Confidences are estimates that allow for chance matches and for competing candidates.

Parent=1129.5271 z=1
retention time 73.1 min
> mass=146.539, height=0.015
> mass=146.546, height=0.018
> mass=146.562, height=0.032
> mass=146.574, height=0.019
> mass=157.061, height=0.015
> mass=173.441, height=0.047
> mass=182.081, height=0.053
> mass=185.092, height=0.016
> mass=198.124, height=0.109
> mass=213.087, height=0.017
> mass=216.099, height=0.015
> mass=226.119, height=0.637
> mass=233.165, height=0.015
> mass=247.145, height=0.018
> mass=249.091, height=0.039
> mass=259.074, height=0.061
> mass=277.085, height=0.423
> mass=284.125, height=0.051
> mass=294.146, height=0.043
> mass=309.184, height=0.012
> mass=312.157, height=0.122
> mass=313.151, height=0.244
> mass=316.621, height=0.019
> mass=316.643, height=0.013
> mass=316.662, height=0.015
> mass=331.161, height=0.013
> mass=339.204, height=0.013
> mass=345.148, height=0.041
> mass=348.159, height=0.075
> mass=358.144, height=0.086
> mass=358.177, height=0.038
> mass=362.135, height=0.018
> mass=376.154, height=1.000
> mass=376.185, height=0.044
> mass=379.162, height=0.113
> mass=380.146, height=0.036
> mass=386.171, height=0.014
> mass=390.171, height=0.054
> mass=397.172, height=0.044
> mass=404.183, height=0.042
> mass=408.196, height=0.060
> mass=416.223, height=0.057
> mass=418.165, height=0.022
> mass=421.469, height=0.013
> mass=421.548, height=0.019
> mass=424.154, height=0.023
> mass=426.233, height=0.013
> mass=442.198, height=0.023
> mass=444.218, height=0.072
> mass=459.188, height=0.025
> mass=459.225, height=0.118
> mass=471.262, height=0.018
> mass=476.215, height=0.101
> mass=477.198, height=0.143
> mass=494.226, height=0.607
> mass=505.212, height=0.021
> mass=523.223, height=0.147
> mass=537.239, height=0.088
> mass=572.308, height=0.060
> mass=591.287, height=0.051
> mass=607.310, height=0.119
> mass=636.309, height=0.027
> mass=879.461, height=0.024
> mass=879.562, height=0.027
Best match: M(+15.99)EVFLPQSY
Conf.: secure
PTMs: oxidation on M1; Formula: C52H76N10O16S; Monoisotopic mass: 1128.5161 Da; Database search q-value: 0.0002; Species: Homo sapiens; Residues whose order the peaks leave open: M1-E2, Q7-S8
Explained peaks: 182.081 [y1+], 397.172 [y3+], 494.226 [y4+], 607.310 [y5+], 277.085 [b2+], 376.154 [b3+], 523.223 [b4+], 636.309 [b5+], 379.162 [y3-H2O+], 476.215 [y4-H2O+], 477.198 [y4-NH3+], 213.087 [b2-CH4SO+], 312.157 [b3-CH4SO+], 459.225 [b4-CH4SO+], 505.212 [b4-H2O+], 572.308 [b5-CH4SO+], 249.091 [a2+], 348.159 [a3+], 198.124 [PQ-CO internal], 216.099 [QS internal], 226.119 [PQ internal], 247.145 [VF internal], 313.151 [PQS internal], 339.204 [LPQ internal], 358.177 [EVF-H2O internal], 376.185 [EVF internal], 426.233 [LPQS internal]

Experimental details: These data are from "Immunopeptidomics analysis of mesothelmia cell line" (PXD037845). The sample analysed here came from Homo sapiens. Measurement was carried out with no protease digestion. Which instrument? Orbitrap Fusion.